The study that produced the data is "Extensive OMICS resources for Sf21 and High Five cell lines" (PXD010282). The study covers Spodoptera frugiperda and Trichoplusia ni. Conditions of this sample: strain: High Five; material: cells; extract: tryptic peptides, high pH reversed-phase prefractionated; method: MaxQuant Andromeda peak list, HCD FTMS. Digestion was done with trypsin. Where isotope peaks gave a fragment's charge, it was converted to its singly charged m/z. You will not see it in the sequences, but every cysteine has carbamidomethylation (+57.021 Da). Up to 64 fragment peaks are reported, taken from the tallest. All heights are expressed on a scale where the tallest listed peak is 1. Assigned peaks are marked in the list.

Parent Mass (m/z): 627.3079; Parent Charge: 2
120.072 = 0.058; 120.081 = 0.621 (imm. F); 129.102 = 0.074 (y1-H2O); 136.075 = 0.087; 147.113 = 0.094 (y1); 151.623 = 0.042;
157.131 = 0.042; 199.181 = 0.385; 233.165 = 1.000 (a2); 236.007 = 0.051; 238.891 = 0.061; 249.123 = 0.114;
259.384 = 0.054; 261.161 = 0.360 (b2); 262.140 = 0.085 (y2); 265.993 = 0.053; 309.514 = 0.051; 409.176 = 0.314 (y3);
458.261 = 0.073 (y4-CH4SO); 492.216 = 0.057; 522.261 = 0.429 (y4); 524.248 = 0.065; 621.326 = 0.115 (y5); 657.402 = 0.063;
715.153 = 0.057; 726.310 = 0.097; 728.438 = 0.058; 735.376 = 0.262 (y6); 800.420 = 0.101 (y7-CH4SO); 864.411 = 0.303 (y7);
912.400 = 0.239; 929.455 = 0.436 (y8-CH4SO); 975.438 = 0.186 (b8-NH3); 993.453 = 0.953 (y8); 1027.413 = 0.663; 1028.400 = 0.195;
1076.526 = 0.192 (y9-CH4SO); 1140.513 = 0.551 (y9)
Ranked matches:
1. LFEENVLM[Oxidation]DK 99%
Modifications: oxidation on M8
Share of listed intensity explained: 71%
Bonds covered: 9 of 9
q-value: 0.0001
Measured neutral mass: 1252.601 Da
Order not fixed by the main ion series: none